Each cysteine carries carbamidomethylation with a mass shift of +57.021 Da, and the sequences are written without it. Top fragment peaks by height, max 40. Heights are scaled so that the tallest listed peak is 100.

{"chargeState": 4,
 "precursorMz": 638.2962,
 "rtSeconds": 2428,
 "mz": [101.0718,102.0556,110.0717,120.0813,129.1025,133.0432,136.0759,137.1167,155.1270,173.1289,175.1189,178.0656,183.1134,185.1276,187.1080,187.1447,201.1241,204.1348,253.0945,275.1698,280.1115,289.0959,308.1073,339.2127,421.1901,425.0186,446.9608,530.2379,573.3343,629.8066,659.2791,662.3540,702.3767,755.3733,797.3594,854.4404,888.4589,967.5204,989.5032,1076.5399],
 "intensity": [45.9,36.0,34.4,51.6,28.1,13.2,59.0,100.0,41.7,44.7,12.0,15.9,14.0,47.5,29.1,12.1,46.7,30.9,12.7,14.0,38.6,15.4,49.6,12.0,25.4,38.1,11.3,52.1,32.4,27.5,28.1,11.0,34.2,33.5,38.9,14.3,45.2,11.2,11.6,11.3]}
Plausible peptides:
1) CFEK[+8.0142]NEAIQAAHDAVAQEGQCR[+10.0083] | 0.60
Marked peaks: Imm-Q 101.0718, Imm-E 102.0556, Imm-H 110.0717, Imm-F 120.0813, a1 133.0432, y1 185.1276, a2 280.1115, b2 308.1073, y4 530.2379, y5 659.2791, b14(2+) 797.3594

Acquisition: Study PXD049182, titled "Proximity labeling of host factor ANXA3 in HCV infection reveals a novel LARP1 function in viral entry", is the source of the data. Experimental condition: organism: Homo sapiens; hepatitis C virus; strain: Huh7.5; material: cell lysate streptavidin pull-down; extract: biotinylated proteins, streptavidin enrichment, in-gel trypsin digest. The proteins had been digested by trypsin. The instrument in this experiment was Q Exactive; ions were fragmented by HCD.